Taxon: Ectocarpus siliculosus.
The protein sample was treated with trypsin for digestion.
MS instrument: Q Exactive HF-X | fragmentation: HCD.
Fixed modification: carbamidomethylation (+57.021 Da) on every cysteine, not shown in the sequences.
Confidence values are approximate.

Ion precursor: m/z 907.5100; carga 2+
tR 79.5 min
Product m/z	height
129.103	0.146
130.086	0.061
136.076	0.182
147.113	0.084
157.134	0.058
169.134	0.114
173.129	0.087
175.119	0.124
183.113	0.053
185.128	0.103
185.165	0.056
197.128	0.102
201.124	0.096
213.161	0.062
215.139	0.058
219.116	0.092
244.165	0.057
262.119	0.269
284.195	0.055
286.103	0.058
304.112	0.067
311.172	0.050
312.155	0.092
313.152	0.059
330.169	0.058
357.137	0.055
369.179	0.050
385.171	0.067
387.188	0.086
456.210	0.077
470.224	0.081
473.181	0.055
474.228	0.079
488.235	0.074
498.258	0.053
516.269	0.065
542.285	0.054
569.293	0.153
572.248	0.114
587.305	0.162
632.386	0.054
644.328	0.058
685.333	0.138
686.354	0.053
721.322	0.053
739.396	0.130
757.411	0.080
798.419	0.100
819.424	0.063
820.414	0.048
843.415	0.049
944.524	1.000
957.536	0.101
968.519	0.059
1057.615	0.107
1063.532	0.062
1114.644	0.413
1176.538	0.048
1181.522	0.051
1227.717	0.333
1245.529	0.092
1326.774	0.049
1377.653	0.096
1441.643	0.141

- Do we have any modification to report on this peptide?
  No modifications to list.

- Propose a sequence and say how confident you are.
  LASDTVLGIPSQCVLLK, probability 0.99

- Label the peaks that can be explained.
  y1 147.113 | y5 632.386 | y8 944.524 | y9 1057.615 | y10 1114.644 | y11 1227.717 | y12 1326.774 | b2 185.128 | b4 387.188 | b5 488.235 | b6 587.305 | b8 757.411 | y1-H2O 129.103 | y1-NH3 130.086 | b4-H2O 369.179 | b5-H2O 470.224 | b6-H2O 569.293 | b8-H2O 739.396 | a2 157.134 | a3 244.165 | int. TV-CO 173.129 | int. TV-H2O 183.113 | int. VL-CO 185.165 | int. TV 201.124 | int. VL 213.161 | int. LGI 284.195 | int. SDT-H2O 286.103 | int. SDT 304.112 | int. PSQ 313.152 | int. PSQC 473.181 | int. PSQCV 572.248 | int. PSQCVL 685.333

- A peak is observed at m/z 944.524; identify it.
  The peak at m/z 944.524 is the ion y8, which here means the last 8 residues (PSQCVLLK), charge 1+.